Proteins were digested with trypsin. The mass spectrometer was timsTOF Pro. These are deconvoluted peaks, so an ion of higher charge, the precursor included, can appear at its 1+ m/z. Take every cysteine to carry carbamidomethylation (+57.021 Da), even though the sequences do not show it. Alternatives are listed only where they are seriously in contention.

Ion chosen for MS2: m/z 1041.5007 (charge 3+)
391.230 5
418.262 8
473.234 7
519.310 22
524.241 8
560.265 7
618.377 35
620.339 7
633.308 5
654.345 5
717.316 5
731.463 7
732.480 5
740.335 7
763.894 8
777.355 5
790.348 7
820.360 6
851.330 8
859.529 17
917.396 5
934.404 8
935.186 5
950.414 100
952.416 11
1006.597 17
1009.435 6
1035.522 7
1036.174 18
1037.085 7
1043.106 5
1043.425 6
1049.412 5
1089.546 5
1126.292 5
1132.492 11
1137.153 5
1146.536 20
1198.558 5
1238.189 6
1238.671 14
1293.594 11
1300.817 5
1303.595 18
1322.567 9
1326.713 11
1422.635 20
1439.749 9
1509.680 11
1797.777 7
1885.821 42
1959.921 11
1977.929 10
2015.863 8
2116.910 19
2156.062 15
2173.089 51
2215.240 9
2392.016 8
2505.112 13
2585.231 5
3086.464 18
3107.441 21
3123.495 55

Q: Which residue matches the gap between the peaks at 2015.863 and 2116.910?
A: Here the gap is 101.047, a match for threonine (T) with its residue mass of 101.048.

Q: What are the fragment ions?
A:
418.262: y4
519.310: y5
618.377: y6
731.463: y7
859.529: y8
1006.597: y9
1238.671: y11
1439.749: y13
763.894: y14^2+
2173.089: y20
851.330: b7
950.414: b8
524.241: b9^2+
1146.536: b10
1293.594: b11
1422.635: b12
1509.680: b13
1797.777: b16
2015.863: b18
2116.910: b19
1132.492: b20^2+
2392.016: b21
2505.112: b22
654.345: y12-H2O^2+
1959.921: y18-NH3
2156.062: y20-NH3
790.348: b14-NH3^2+
934.404: b17-NH3^2+
560.265: PVFES internal

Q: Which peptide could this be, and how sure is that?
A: ACSRNDFVPVFESSSNSMTFQIVTGLTK
ID confidence: high, 99%
Runners-up: none